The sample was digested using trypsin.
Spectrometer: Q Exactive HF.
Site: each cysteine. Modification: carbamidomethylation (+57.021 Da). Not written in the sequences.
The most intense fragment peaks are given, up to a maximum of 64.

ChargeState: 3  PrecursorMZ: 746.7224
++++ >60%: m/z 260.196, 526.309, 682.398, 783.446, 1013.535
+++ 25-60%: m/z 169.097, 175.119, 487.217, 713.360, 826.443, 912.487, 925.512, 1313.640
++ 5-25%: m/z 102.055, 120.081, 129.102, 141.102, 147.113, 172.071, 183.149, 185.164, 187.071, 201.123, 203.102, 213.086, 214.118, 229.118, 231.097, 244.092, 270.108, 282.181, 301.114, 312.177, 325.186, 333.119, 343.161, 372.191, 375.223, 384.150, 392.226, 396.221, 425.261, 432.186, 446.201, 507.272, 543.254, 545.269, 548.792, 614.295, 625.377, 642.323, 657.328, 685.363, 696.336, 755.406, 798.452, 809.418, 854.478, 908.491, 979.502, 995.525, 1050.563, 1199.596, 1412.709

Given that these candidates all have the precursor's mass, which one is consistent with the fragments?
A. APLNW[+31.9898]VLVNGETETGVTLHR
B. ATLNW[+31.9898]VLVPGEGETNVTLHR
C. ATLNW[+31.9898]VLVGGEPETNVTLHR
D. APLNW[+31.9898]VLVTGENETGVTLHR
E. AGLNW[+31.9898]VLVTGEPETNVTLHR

A - APLNW[+31.9898]VLVNGETETGVTLHR. b and y ions matched to peaks: 22 for A, 5 for B, 5 for C, 19 for D and 5 for E.

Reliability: good, 90%
Fragment matches: 175.119 (y1); 312.177 (y2); 425.261 (y3); 526.309 (y4); 625.377 (y5); 682.398 (y6); 783.446 (y7); 392.226 (y7²⁺); 912.487 (y8); 1013.535 (y9); 507.272 (y9²⁺); 1199.596 (y11); 1313.640 (y12); 657.328 (y12²⁺); 1412.709 (y13); 169.097 (b2); 282.181 (b3); 396.221 (b4); 614.295 (b5); 713.360 (b6); 826.443 (b7); 925.512 (b8); 995.525 (y9-H2O); 696.336 (b6-NH3); 809.418 (b7-NH3); 908.491 (b8-NH3); 141.102 (a2); 685.363 (a6); 798.452 (a7); 172.071 (NG internal); 187.071 (GE internal); 201.123 (VT internal); 203.102 (ET-CO internal); 213.086 (ET-H2O internal); 214.118 (VN internal); 231.097 (ET internal); 301.114 (NGE internal); 325.186 (PLN internal); 333.119 (NW[+31.9898] internal); 432.186 (NW[+31.9898]V internal); 446.201 (LNW[+31.9898] internal); 543.254 (PLNW[+31.9898] internal); 545.269 (LNW[+31.9898]V internal); 642.323 (PLNW[+31.9898]V internal); 755.406 (PLNW[+31.9898]VL internal); 102.055 (imm(E))